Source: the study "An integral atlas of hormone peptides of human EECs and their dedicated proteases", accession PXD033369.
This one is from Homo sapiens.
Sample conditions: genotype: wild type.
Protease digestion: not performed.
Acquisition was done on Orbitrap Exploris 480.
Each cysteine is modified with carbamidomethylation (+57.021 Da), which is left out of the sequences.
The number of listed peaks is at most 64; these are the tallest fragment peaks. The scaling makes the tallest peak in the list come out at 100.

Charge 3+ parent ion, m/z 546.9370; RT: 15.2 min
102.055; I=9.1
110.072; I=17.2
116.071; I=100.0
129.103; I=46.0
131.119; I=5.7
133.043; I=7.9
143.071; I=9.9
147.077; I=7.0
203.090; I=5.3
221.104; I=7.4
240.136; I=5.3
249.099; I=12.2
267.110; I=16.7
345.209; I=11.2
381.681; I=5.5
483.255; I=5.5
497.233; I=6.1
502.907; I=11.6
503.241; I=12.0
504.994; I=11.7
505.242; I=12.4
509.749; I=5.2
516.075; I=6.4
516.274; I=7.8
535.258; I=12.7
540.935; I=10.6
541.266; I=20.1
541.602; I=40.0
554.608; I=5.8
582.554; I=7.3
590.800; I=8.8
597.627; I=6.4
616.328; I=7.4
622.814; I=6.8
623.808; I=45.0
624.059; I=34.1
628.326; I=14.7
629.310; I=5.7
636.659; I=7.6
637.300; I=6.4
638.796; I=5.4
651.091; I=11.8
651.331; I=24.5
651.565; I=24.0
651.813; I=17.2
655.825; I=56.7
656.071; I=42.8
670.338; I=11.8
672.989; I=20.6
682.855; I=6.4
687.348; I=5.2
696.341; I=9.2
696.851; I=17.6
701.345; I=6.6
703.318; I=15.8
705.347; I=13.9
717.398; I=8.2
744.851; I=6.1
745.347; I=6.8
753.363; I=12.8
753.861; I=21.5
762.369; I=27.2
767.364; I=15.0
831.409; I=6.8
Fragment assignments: 116.071 (y1+ +P) | 267.110 (b2+ +EH) | 705.347 (b11++) | 762.369 (b12++ +N) | 249.099 (b2-H2O+) | 381.681 (b6-H2O++) | 503.241 (b8-NH3++) | 616.328 (b10-H2O++) | 696.341 (b11-H2O++) | 753.363 (b12-H2O++) | 753.861 (b12-NH3++) | 102.055 (a1+) | 540.935 (precursor-H2O+++) | 541.266 (precursor-NH3+++) | 110.072 (immonium H) | 133.043 (immonium C(cam))
First choice: EHQQKELEKVCNP
ID confidence: high
Alternative assignments: none
Modifications: only the fixed ones | Molecular formula: C68H111N21O24S | Mass error: +3.7 ppm | Matched intensity: 31% | Bonds covered: 3 of 12 | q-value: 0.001 | Protein match: Heat shock cognate 71 kDa protein (HSPA8, P11142) | Location: 593-605 | Organism: Homo sapiens | Precursor neutral mass: 1637.789 Da | Stretches of unproven order: E1-H2, Q3-C11